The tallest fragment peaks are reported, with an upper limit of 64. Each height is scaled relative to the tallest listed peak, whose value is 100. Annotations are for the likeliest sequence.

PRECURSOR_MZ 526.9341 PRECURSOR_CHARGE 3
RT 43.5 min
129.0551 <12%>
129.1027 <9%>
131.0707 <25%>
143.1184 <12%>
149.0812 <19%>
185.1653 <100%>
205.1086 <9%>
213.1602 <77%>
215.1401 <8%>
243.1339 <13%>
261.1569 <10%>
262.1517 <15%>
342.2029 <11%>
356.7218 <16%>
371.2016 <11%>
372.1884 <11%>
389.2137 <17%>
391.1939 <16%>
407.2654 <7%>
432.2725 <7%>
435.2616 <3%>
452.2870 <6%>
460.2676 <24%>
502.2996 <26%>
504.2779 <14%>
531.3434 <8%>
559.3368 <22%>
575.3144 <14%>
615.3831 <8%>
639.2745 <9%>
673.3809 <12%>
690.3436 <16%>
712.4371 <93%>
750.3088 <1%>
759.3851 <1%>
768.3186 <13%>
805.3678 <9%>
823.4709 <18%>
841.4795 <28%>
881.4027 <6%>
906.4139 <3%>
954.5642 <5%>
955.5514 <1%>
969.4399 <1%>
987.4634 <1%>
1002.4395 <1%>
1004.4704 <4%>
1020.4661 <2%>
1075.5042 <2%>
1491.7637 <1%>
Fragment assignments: 262.1517 y2, 391.1939 y3, 432.2725 a4, 460.2676 b4, 504.2779 y4, 531.3434 a5, 559.3368 b5, 575.3144 y5, 673.3809 b6, 690.3436 y6, 805.3678 y7, 906.4139 y8, 987.4634 b9-NH3, 1002.4395 y9-H2O, 1004.4704 b9, 1020.4661 y9, 1075.5042 b10
Plausible peptides:
- RFGVVNTDDALESR (prob. 99%)
Mods: none
Chemical formula: C66H107N21O24
Intensity explained: 23%
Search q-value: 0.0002
Species: Plasmodium falciparum
Observed mass: 1577.780 Da
Stretches of unproven order: R1-V4, S13-R14

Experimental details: The sample derives from Plasmodium falciparum 3D7. Experimental condition: strain: 3D7. The sample was digested using trypsin. Spectra were recorded on Q Exactive HF-X using HCD fragmentation.